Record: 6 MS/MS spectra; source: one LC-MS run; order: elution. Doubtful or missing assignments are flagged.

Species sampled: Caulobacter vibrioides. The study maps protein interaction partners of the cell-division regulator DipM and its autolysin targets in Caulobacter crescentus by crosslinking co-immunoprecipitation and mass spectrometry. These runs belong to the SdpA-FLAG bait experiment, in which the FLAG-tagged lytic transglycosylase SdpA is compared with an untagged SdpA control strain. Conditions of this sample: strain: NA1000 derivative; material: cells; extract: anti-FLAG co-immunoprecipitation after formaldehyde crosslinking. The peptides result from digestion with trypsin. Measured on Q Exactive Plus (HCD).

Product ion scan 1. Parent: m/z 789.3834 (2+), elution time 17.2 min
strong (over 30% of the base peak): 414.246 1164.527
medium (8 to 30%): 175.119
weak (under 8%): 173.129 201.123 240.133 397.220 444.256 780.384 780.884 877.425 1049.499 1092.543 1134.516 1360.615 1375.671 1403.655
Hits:
- SISRQESNFDPAAR (90%)
Peak assignments: 175.119 (y1), 414.246 (y4), 1134.516 (y10), 201.123 (b2), 444.256 (b4), 1049.499 (b9), 1164.527 (b10), 1403.655 (b13), 397.220 (y4-NH3), 1360.615 (y12-NH3), 173.129 (a2), 780.384 (precursor-H2O++), 240.133 (int(PAA)), 780.884 (precursor-H2O++ isotope)

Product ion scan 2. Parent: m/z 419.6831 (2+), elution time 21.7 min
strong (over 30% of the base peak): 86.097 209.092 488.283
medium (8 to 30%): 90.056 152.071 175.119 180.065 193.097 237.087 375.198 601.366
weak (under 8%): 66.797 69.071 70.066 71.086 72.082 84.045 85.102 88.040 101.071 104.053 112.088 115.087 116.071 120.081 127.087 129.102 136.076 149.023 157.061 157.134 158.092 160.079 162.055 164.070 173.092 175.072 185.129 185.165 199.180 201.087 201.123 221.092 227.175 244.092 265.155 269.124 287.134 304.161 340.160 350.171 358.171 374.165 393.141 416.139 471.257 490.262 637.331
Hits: unidentified

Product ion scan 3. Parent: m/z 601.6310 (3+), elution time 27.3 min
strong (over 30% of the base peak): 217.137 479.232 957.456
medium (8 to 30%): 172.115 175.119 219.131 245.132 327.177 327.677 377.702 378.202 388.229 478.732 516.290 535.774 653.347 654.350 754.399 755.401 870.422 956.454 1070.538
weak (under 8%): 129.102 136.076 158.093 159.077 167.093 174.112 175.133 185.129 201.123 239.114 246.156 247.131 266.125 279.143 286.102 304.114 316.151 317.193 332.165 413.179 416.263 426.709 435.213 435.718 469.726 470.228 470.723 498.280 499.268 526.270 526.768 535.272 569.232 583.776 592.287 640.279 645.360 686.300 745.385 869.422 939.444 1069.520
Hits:
- REM[+15.9949]VAMLSDTHQAAAR (45%)
- REMVAM[+15.9949]LSDTHQAAAR (40%)
These differ only in where the modification sits.
Peak assignments, taking the likeliest candidate: 175.119 (y1), 246.156 (y2), 317.193 (y3), 388.229 (y4), 516.290 (y5), 653.347 (y6), 327.177 (y6++), 754.399 (y7), 377.702 (y7++), 869.422 (y8), 435.213 (y8++), 956.454 (y9), 478.732 (y9++), 535.272 (y10++), 158.093 (y1-NH3), 469.726 (y9-H2O++), 526.270 (y10-H2O++), 286.102 (int(SDT-H2O)), 304.114 (int(SDT)), 316.151 (int(LSD)), 332.165 (int(MLS))

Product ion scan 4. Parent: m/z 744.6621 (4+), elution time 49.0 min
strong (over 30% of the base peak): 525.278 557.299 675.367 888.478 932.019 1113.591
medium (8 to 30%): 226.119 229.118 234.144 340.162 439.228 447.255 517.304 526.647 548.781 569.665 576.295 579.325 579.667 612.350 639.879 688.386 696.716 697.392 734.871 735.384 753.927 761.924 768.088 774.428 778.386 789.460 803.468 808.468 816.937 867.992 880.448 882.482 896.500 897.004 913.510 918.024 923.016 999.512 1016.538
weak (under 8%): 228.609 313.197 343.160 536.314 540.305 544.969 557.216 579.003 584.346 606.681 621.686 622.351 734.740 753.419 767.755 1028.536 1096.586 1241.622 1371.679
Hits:
- GVRPDLGLK[+14.0157]EAKDLVEGAPQNVVENVSK (45%)
- GVRPDLGLKEAK[+14.0157]DLVEGAPQNVVENVSK (20%)
- GVRPDLGLKE[+14.0157]AKDLVEGAPQNVVENVSK (20%)
These differ only in where the modification sits.
Peak assignments, taking the likeliest candidate: 234.144 (y2), 447.255 (y4), 576.295 (y5), 675.367 (y6), 774.428 (y7), 888.478 (y8), 1016.538 (y9), 1113.591 (y10), 557.299 (y10++), 735.384 (y14++), 313.197 (b3), 525.278 (b5), 808.468 (b8), 639.879 (b12++), 697.392 (b13++), 753.927 (b14++), 803.468 (b15++), 867.992 (b16++), 579.003 (b16+++), 896.500 (b17++), 932.019 (b18++), 621.686 (b18+++), 696.716 (b20+++), 734.740 (b21+++), 767.755 (b22+++), 999.512 (y9-NH3), 548.781 (y10-NH3++), 688.386 (b13-H2O++), 923.016 (b18-H2O++), 226.119 (int(PQ)), 229.118 (int(DL)), 340.162 (int(PQN)), 343.160 (int(VEN)), 439.228 (int(PQNV)), 768.088 (b22+++ isotope), 897.004 (b17++ isotope)

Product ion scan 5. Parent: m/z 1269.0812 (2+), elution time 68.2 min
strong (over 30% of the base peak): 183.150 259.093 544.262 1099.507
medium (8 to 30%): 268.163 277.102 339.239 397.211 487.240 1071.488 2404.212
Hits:
- GIVDGEYDHLPEGAFYMVGPIEE (60%)
Peak assignments: 277.102 (y2), 487.240 (y4), 544.262 (y5), 1099.507 (b10), 259.093 (y2-H2O), 268.163 (int(GPI)), 397.211 (int(LPEG))

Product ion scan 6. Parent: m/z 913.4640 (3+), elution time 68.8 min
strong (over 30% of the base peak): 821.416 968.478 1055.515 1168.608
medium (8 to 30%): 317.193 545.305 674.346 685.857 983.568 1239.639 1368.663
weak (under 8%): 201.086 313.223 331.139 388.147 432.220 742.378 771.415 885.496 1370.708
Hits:
- KIAQW[+15.9949]QLVDSNAEALSFFELDAAR (70%)
Peak assignments: 317.193 (y3), 432.220 (y4), 545.305 (y5), 674.346 (y6), 821.416 (y7), 968.478 (y8), 1055.515 (y9), 1168.608 (y10), 1239.639 (y11), 313.223 (b3), 771.415 (b6), 983.568 (b8), 1370.708 (b12), 685.857 (b12++), 201.086 (int(AE)), 331.139 (int(QW[+15.9949])), 388.147 (int(DSNA))